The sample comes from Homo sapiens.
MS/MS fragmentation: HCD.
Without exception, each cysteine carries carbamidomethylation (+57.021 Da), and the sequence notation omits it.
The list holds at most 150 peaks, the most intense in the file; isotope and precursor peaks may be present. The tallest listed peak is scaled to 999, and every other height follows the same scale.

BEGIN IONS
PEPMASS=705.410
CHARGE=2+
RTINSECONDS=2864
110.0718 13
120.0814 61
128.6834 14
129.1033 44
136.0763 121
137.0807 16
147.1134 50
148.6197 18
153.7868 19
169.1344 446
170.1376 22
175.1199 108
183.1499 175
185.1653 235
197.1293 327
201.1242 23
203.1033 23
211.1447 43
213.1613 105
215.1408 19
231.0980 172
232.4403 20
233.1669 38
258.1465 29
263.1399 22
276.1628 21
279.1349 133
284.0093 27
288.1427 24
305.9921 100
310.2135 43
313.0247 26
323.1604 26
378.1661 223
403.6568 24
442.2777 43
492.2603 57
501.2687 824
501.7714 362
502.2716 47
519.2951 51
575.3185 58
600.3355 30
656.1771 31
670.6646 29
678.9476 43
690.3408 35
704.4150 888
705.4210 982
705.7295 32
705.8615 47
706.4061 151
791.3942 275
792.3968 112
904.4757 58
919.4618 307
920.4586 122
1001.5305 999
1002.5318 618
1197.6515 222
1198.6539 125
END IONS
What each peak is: y1 (175.1199); y5 (575.3185); y6 (690.3408); y7 (791.3942); y8 (904.4757); y9 (1001.5305); y9^2 (501.2687); y11 (1197.6515); b2 (213.1613); b3 (310.2135); y9-H2O^2 (492.2603); a2 (185.1653); VP-CO internal (169.1344); PI-CO internal (183.1499); VP internal (197.1293); PI internal (211.1447); IT internal (215.1408); VP-CO internal isotope (170.1376); y9^2 isotope (501.7714); y9^2 2nd isotope (502.2716); y7 isotope (792.3968); y9 isotope (1002.5318); y11 isotope (1198.6539)
Match: LVPVPITN(+0.98)ATLDR - fairly confident
PTMs: deamidation on N8 | Matched intensity: 57% | Stretches of unproven order: L1-V2, A9-D12